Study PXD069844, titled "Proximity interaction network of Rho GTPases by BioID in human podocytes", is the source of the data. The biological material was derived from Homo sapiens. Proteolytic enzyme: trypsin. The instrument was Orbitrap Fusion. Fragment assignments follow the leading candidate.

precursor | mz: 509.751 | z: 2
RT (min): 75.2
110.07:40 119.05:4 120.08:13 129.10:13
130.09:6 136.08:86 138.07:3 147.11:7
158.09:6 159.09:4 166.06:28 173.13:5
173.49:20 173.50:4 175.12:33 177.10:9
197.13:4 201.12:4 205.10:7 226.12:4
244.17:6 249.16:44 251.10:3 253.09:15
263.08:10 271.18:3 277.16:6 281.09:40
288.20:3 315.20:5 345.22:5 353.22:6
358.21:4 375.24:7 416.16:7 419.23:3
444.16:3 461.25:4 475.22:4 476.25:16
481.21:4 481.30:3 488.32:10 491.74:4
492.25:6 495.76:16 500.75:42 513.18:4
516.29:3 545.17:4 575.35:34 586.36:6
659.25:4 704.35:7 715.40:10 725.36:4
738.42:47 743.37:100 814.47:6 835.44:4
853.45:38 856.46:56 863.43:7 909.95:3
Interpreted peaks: y1+ +R at 175.12 | y2+ +L at 288.20 | y3+ +S at 375.24 | y4+ +L at 488.32 | y5+ +S at 575.35 | y6+ +Y at 738.42 | y7+ +D at 853.45 | b1+ +[Formyl]-H at 166.06 | b2+ +D at 281.09 | b3+ +Y at 444.16 | y1-NH3+ at 158.09 | y2-NH3+ at 271.18 | y3-NH3+ at 358.21 | y7-H2O+ at 835.44 | b2-H2O+ at 263.08 | b4-H2O+ at 513.18 | a1+ at 138.07 | a2+ at 253.09 | a3+ at 416.16 | precursor-H2O++ at 500.75 | int. SL-CO at 173.13 | int. SL at 201.12 | int. YS at 251.10 | immonium H at 110.07 | immonium Y at 136.08
Peptide: [Formyl]-HDYSLSLR
Confidence: fairly high
Lower-ranked matches: none close
Mods: formylation on the N-terminus
Chemical formula: C44H67N13O15
Monoisotopic mass: 1017.4880 Da
Explained intensity: 52%
Backbone bonds with an ion: 7 of 7
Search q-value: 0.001
From protein: SH2 domain-containing adapter protein B (SHB, Q15464)
Position in protein: 442-449
Species: Homo sapiens
Precursor neutral mass: 1017.487 Da
Stretches of unproven order: none